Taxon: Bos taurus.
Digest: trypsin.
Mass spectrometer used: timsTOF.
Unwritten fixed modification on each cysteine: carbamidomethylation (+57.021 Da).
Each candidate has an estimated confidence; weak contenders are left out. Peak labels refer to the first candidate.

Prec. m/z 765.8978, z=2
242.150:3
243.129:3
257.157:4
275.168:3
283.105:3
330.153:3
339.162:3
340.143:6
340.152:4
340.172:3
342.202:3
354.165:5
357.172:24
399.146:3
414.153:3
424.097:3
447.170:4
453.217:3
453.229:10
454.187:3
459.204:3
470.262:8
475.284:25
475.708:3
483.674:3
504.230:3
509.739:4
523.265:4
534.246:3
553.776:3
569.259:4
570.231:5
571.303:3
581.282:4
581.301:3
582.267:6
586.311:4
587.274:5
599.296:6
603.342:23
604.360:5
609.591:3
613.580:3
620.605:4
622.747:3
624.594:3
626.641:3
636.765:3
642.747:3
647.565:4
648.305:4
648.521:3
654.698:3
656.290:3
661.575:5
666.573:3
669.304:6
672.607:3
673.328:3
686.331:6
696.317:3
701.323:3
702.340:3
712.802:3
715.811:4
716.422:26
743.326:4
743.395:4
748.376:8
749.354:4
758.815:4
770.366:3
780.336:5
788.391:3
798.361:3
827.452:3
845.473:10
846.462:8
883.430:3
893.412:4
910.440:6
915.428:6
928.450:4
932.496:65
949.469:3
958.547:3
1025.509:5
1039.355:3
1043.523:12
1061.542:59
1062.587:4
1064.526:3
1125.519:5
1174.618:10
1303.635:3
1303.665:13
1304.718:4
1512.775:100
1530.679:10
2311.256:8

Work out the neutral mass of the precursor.
It comes to 1529.781 Da, via (m/z − 1.00728) × 2.

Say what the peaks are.
* 275.168 = y2
* 475.284 = y4
* 603.342 = y5
* 716.422 = y6
* 845.473 = y7
* 932.496 = y8
* 1061.542 = y9
* 1174.618 = y10
* 1303.665 = y11
* 357.172 = b3
* 470.262 = b4
* 599.296 = b5
* 686.331 = b6
* 928.450 = b8
* 257.157 = y2-H2O
* 586.311 = y5-NH3
* 827.452 = y7-H2O
* 1043.523 = y9-H2O
* 339.162 = b3-H2O
* 340.152 = b3-NH3
* 453.229 = b4-NH3
* 581.282 = b5-H2O
* 582.267 = b5-NH3
* 669.304 = b6-NH3
* 798.361 = b7-NH3
* 910.440 = b8-H2O
* 1125.519 = b10-H2O
* 571.303 = a5
* 242.150 = int(IQ)
* 342.202 = int(VEL)
* 459.204 = int(ELES)

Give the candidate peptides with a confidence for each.
QVELESEIQSLQK [99%]

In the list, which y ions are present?
y2, y4, y5, y6, y7, y8, y9, y10 and y11.

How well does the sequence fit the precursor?
We calculate m/z 765.9041, so the error is -8.3 ppm.

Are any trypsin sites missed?
No, none.

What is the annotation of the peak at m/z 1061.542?
It is y9 at m/z 1061.542: the last 9 residues (ESEIQSLQK), charge 1+.